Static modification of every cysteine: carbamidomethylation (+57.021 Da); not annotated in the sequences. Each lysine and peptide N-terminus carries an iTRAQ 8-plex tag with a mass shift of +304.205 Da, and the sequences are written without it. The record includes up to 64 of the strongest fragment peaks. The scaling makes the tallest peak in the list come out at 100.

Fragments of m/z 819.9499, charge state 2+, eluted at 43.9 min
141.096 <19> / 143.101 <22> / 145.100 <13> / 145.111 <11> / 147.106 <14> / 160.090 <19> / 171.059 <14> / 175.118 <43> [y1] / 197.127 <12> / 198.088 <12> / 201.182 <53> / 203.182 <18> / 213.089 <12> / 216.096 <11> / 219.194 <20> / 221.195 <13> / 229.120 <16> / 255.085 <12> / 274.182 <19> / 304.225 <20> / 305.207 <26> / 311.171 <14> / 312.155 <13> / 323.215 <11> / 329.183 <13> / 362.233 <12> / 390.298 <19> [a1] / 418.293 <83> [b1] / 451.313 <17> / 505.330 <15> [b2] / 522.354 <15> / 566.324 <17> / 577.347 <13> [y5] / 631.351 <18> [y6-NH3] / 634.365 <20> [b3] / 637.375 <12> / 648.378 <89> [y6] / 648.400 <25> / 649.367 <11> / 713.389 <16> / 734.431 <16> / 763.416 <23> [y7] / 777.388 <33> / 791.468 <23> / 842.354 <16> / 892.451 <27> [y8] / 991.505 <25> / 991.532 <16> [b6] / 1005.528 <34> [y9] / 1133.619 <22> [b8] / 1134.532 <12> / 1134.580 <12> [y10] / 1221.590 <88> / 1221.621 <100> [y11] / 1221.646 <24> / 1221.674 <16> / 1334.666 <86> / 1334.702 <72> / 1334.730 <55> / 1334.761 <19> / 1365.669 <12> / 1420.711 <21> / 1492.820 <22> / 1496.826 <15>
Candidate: ISEIEDAAFLAR [99%]
Elemental formula: C66[13C]7H119N18[15N]O23
Intensity explained: 33%
Cleavages seen: 9 of 11
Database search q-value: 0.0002
Neutral mass: 1637.885 Da

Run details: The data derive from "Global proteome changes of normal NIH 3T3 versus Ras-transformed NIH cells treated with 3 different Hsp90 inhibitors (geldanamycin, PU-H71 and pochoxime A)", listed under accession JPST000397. The biological material was derived from Mus musculus. Recorded for this sample: material: cultured fibroblast cells; time: 24 h treatment; medium: DMEM with 10% fetal bovine serum; mixed in run: normal NIH-3T3 and Ras-transformed NIH-3T3 cells treated with vehicle (DMSO), geldanamycin, PU-H71 or pochoxime A. For digestion, trypsin was used. The peptides were measured on TripleTOF 5600.